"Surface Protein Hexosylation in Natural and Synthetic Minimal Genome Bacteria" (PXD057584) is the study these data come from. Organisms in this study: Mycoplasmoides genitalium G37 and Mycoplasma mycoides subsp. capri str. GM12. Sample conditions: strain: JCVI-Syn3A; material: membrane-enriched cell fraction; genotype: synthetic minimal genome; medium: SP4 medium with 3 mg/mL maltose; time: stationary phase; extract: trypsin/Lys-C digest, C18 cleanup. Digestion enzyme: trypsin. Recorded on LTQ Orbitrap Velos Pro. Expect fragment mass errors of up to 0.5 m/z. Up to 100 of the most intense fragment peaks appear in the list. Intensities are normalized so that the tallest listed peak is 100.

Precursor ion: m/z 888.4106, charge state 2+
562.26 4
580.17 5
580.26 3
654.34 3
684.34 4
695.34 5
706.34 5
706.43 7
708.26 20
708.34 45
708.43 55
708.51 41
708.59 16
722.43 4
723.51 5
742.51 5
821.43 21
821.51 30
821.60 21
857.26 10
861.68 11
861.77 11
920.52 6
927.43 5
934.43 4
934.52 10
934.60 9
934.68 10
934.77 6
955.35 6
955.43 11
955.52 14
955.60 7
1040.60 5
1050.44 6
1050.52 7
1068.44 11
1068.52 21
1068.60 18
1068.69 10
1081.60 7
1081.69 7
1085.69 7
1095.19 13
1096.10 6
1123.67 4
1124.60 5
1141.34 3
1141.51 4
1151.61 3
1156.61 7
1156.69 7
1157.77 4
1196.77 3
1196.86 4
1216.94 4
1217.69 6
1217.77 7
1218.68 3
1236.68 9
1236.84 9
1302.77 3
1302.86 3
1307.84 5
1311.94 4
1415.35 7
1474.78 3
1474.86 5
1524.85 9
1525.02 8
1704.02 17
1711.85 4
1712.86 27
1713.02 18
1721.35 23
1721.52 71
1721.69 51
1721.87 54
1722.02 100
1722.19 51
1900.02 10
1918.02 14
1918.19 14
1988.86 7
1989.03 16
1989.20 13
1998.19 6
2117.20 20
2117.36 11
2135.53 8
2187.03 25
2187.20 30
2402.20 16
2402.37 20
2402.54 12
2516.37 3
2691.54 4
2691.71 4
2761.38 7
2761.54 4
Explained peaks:
562.26: b4-H2O
580.17: b4
695.34: b5
708.43: y6
821.51: y7
927.43: a7
934.52: y8
955.52: b7
1040.60: a8
1050.52: b8-H2O
1068.52: b8
1081.60: y9
1196.86: y10
1474.86: y12
Interpretation: WDYDDFIIPDSVYK
ID confidence: leaning